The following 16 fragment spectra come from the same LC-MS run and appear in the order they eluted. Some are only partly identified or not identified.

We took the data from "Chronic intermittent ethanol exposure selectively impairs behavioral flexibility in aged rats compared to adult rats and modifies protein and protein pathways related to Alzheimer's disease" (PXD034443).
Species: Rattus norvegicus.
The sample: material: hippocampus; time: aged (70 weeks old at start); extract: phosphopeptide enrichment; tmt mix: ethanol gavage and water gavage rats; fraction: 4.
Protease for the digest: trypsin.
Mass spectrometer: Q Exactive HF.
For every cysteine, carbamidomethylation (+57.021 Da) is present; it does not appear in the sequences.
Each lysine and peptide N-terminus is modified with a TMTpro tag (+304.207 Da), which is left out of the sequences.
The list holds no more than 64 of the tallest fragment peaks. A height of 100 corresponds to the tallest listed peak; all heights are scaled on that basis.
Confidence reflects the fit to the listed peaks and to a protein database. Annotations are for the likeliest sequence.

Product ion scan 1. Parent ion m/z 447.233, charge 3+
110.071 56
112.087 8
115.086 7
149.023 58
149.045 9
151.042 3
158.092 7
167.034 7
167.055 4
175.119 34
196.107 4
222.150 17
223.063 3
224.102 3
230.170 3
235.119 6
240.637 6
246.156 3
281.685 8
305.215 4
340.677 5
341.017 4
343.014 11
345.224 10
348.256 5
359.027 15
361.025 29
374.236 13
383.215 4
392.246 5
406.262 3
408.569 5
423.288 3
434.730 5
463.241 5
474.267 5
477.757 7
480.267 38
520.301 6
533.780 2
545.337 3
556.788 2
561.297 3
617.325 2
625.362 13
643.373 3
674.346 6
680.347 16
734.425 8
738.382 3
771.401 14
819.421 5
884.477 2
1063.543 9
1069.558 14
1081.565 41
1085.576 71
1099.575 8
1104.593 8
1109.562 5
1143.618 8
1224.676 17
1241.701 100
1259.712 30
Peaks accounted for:
175.12: y1 +R
345.22: y3 +GL
474.27: y4 +E
406.26: b1 +T
281.69: b2++ +R
158.09: y1-NH3
680.35: y6-H3PO4
340.68: y6-H3PO4++
545.34: b2-NH3
477.76: b6-H3PO4++
110.07: immonium H
112.09: immonium R-NH3
305.22: intact tag
Possible sequences:
1) TRHS(ph)EGLR, 0.85
2) something unlisted, 0.15
Intensity explained: 20%; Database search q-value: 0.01; Measured neutral mass: 1338.677 Da

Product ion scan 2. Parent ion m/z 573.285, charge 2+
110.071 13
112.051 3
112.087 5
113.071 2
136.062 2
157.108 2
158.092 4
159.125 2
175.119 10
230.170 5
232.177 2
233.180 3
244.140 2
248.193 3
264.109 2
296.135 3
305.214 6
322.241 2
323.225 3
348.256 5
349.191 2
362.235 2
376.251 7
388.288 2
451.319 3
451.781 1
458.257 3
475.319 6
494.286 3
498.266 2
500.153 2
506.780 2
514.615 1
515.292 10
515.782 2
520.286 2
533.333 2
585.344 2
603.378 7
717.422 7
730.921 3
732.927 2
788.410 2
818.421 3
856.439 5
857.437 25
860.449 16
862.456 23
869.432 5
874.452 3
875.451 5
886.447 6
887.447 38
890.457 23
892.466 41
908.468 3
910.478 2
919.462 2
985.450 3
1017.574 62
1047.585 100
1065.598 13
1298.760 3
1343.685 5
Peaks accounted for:
175.12: y1 +R
376.25: b1 +A
475.32: b2 +V
603.38: b3 +Q
717.42: b4 +N
157.11: y1-H2O
158.09: y1-NH3
244.14: y2-H3PO4
348.26: a1
112.09: immonium R-NH3
305.21: intact tag
Possible sequences:
1) AVQNSS(ph)R, 0.60
2) AVQNS(ph)SR, 0.10
3) something unlisted, 0.30
Positional isomers that this scan does not fully resolve.
Measured neutral mass: 1144.555 Da

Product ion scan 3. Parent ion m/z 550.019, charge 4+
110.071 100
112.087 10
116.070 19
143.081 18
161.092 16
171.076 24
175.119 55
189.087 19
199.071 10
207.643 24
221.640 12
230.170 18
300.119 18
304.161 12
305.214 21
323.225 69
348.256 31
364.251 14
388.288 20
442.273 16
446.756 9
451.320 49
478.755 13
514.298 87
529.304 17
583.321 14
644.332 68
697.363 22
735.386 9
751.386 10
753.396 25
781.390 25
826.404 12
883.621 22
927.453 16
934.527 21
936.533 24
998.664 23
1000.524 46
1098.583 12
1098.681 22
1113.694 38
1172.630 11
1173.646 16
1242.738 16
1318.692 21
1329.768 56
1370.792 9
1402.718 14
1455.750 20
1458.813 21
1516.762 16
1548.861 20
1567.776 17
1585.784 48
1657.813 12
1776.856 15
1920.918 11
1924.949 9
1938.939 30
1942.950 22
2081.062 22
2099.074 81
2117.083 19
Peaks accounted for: none made
Possible sequences: no confident match
Measured neutral mass: 2196.047 Da

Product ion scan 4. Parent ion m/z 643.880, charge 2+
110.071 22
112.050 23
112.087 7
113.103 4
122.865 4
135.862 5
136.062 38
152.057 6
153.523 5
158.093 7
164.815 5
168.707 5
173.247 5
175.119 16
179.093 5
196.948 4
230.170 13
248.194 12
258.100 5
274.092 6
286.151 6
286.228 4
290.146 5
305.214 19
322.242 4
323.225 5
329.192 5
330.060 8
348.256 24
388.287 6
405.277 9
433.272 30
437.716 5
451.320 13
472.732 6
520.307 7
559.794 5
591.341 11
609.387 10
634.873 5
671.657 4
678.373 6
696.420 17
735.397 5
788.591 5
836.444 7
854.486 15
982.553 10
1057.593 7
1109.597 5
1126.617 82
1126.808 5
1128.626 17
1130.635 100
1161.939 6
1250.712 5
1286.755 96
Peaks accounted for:
451.32: y1 +K
609.39: y3 +GT
696.42: y4 +S
854.49: y6 +SA
433.27: b1 +Q
520.31: b2 +S
591.34: b3 +A
678.37: b4 +S
735.40: b5 +G
836.44: b6 +T
405.28: a1
634.87: parent-H2O++
1286.76: parent
305.21: intact tag
Possible sequences:
1) QSASGTK, 0.85
2) something unlisted, 0.15
Intensity explained: 32%; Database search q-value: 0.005; Measured neutral mass: 1285.745 Da

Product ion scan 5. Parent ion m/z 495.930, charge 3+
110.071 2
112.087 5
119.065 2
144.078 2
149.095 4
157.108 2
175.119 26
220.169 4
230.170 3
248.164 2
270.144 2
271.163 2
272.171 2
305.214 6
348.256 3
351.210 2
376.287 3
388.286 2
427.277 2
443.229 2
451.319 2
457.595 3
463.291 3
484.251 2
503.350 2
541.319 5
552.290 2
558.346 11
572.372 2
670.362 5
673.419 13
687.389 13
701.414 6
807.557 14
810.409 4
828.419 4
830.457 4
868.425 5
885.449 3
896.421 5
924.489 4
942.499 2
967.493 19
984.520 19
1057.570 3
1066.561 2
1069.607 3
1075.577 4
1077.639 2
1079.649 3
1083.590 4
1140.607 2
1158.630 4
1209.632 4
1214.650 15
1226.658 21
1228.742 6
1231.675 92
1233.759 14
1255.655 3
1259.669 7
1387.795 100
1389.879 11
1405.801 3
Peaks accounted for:
175.12: y1 +R
558.35: y4 +NLR
687.39: y5 +E
503.35: b2 +VV
157.11: y1-H2O
427.28: y3-NH3
541.32: y4-NH3
271.16: y4-NH3++
885.45: y7-H3PO4
443.23: y7-H3PO4++
984.52: y8-H3PO4
572.37: b3-H3PO4
701.41: b4-H3PO4
830.46: b5-H3PO4
376.29: a1
112.09: immonium R-NH3
305.21: intact tag
Possible sequences:
1) VVS(ph)EENLRR, 0.99
Intensity explained: 21%; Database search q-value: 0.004; Measured neutral mass: 1484.768 Da

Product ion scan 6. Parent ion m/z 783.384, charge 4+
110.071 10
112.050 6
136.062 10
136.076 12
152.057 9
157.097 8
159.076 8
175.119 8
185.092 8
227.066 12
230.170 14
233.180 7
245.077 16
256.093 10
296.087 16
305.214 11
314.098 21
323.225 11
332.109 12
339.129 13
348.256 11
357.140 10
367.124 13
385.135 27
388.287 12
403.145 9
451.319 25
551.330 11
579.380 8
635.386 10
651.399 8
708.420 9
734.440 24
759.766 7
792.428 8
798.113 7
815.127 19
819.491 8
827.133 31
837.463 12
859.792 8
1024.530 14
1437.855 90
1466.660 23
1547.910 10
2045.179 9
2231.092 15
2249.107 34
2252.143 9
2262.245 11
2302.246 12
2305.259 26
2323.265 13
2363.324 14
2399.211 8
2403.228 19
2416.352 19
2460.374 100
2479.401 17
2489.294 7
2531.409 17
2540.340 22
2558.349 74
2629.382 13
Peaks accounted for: none made
Possible sequences: none found
Measured neutral mass: 3129.507 Da

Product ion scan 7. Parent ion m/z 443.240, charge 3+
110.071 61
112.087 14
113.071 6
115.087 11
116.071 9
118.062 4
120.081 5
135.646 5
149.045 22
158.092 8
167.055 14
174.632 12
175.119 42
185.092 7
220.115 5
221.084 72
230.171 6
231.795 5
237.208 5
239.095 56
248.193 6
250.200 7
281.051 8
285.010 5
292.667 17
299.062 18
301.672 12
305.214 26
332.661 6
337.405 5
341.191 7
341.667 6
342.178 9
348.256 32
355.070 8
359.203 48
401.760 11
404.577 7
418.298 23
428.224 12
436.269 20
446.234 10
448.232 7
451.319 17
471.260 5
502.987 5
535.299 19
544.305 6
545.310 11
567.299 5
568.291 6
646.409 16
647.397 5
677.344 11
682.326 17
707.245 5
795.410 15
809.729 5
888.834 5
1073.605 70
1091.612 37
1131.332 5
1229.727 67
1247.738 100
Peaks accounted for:
175.12: y1 +R
359.20: y3 +PS
418.30: b1 +L
646.41: b3 +LD
401.76: b4++ +R
158.09: y1-NH3
341.19: y3-H2O
342.18: y3-NH3
428.22: y4-H3PO4
292.67: y5-H3PO4++
436.27: b5-H3PO4++
568.29: b7-H2O++
112.09: immonium R-NH3
305.21: intact tag
Possible sequences:
1) LLDRS(ph)PSR, 0.85
2) something unlisted, 0.15
Intensity explained: 23%; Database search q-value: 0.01; Measured neutral mass: 1326.698 Da

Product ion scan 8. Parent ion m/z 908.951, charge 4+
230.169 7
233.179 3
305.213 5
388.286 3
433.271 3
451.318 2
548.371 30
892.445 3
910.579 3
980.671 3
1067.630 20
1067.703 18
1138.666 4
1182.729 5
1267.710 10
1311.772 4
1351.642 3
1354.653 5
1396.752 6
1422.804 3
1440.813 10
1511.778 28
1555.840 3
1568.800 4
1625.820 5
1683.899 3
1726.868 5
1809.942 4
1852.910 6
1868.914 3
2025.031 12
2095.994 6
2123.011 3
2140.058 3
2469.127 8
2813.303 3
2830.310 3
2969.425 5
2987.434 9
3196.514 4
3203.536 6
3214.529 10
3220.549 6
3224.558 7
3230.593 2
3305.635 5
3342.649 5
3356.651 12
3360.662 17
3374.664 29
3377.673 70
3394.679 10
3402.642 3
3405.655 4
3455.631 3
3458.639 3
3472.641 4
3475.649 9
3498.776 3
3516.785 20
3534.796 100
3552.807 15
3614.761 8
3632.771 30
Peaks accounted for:
451.32: y1 +K
1511.78: b9
1625.82: b10 +N
3632.77: parent
305.21: intact tag
Possible sequences:
1) EWCRLDISFNGGQIVVT(ph)AS(ph)IGWDLK, 0.25
2) something unlisted, 0.75
Measured neutral mass: 3631.775 Da

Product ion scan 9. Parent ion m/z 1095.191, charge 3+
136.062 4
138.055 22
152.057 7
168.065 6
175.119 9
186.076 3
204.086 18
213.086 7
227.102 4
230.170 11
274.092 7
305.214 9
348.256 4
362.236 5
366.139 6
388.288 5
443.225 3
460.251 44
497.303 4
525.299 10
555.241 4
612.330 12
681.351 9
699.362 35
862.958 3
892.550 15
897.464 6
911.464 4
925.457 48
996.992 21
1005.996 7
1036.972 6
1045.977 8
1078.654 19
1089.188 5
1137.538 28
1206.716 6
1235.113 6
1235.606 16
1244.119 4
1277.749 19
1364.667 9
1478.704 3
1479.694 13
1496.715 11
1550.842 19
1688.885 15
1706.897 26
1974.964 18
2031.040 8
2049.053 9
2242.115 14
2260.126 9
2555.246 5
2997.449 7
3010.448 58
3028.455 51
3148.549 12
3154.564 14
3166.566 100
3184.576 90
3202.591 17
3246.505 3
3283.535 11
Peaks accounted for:
175.12: y1 +R
460.25: y4 +PST
892.55: y5 +K
1078.65: y7 +SV
1206.72: y8 +Q
1277.75: y9 +A
1550.84: y12 +GSE
362.24: b1 +G
525.30: b2 +Y
612.33: b3 +S
699.36: b4 +S
925.46: b6 +PE
1137.54: b8 +PD
1364.67: b10 +VQ
1479.69: b11 +D
443.23: y4-NH3
1706.90: y14-H3PO4
911.46: y15-H3PO4++
2049.05: y17-H3PO4
1244.12: y21-H3PO4++
681.35: b4-H2O
497.30: a2
897.46: a6
1089.19: parent-H2O+++
555.24: int(PDVQD)
305.21: intact tag
Possible sequences:
1) GYSSPEPDVQDSS(ph)GSEAQSVKPSTR, 0.75
2) GYSSPEPDVQDS(ph)SGSEAQSVKPSTR, 0.20
Positional isomers that this scan does not fully resolve.
Measured neutral mass: 3282.551 Da

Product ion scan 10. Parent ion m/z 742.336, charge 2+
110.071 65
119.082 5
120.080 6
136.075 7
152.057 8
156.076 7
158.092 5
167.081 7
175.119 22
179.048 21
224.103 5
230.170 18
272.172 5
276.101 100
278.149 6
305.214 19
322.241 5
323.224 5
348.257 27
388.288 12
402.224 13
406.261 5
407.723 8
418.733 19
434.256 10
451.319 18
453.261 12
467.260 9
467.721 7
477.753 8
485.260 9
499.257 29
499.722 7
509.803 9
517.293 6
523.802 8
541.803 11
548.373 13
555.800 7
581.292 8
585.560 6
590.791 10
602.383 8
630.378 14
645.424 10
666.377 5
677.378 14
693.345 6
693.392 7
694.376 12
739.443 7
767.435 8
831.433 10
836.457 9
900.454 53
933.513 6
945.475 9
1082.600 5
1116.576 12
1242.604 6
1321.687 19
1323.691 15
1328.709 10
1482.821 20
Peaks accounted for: none made
Possible sequences: unassigned
Measured neutral mass: 1482.657 Da

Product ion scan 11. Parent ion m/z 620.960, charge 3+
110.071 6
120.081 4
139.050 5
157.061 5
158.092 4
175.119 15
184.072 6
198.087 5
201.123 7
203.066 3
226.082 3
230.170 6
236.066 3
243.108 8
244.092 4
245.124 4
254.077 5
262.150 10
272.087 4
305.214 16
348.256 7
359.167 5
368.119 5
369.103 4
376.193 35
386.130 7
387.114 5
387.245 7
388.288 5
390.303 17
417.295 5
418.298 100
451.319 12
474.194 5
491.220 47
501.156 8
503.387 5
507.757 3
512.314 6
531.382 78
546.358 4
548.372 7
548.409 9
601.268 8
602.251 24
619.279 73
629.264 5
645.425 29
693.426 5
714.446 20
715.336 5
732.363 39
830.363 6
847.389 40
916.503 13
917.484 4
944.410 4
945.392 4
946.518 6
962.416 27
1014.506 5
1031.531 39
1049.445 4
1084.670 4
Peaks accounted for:
175.12: y1 +R
262.15: y2 +S
376.19: y3 +N
491.22: y4 +D
619.28: y5 +Q
732.36: y6 +L
847.39: y7 +D
962.42: y8 +D
1049.45: y9 +S
418.30: b1 +L
531.38: b2 +I
645.43: b3 +N
158.09: y1-NH3
245.12: y2-NH3
359.17: y3-NH3
474.19: y4-NH3
601.27: y5-H2O
602.25: y5-NH3
715.34: y6-NH3
830.36: y7-NH3
944.41: y8-H2O
945.39: y8-NH3
714.45: b4-H3PO4
916.50: b6-H3PO4
1031.53: b7-H3PO4
390.30: a1
503.39: a2
203.07: int(SD)
244.09: int(QD)
305.21: intact tag
Possible sequences:
1) LINS(ph)SDDLQDNSR, 0.90
2) LINSS(ph)DDLQDNSR, 0.05
Positional isomers that this scan does not fully resolve.
Intensity explained: 78%; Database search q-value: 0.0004; Measured neutral mass: 1859.858 Da

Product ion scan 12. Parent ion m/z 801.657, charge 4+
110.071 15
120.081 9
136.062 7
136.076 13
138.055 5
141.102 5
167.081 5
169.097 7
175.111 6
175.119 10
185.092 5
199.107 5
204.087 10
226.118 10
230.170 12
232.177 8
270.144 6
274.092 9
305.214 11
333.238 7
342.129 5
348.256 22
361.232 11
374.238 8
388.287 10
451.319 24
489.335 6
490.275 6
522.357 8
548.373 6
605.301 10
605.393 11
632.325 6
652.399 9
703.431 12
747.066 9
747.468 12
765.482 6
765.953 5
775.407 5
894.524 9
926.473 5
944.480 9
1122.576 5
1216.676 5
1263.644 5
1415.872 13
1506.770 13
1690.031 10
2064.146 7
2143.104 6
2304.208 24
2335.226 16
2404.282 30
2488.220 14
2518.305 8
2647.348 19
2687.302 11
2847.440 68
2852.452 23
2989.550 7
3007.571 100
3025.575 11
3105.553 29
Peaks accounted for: none made
Possible sequences: unidentified
Measured neutral mass: 3202.599 Da

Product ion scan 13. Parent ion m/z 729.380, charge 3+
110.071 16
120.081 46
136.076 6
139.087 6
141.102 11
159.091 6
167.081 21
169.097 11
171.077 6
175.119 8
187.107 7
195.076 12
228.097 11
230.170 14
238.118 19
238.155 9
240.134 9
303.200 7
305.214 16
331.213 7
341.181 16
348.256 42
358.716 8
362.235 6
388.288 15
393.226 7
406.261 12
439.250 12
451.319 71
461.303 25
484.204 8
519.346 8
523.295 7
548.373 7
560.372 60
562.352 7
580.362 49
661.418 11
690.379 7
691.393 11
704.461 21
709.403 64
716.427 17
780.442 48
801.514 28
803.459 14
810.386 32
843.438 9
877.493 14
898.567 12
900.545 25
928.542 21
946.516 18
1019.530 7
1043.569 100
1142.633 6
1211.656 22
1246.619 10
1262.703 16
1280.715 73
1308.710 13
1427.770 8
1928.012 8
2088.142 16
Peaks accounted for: none made
Possible sequences: unassigned
Measured neutral mass: 2185.118 Da

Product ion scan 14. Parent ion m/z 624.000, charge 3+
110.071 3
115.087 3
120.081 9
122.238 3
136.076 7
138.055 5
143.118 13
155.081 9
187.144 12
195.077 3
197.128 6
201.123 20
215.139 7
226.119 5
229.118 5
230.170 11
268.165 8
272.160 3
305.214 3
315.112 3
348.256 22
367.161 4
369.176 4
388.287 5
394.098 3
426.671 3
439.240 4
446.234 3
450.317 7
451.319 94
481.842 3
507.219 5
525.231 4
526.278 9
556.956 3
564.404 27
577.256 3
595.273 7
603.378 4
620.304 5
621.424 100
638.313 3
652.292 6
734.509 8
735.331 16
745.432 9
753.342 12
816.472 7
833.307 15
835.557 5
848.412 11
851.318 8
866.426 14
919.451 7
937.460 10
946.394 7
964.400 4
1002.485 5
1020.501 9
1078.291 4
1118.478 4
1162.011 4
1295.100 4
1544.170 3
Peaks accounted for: none made
Possible sequences: unassigned
Measured neutral mass: 1868.978 Da

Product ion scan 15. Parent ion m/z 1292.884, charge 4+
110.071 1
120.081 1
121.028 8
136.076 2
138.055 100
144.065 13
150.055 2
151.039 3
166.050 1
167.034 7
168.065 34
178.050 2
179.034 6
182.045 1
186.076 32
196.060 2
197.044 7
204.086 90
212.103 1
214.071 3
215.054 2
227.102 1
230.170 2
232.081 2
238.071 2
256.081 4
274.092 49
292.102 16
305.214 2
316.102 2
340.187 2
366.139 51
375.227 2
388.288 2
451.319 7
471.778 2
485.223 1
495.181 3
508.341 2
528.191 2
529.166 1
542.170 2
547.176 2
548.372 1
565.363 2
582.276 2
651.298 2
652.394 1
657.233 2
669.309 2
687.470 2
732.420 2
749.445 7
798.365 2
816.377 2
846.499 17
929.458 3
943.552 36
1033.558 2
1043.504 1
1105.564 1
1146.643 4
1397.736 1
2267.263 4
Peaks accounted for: none made
Possible sequences: not identified
Measured neutral mass: 5167.507 Da

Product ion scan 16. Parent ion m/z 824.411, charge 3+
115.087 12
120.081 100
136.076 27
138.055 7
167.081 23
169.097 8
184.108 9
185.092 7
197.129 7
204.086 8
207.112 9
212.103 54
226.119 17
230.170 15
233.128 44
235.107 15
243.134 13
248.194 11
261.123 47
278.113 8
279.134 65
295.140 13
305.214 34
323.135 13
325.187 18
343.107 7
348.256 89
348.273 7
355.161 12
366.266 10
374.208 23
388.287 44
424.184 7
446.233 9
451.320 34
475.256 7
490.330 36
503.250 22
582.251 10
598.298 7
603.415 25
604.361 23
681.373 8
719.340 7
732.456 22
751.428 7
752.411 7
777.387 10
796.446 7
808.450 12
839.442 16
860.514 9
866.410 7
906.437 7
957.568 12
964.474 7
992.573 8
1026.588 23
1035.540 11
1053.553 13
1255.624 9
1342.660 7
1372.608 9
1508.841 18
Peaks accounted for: none made
Possible sequences: not identified
Measured neutral mass: 2470.211 Da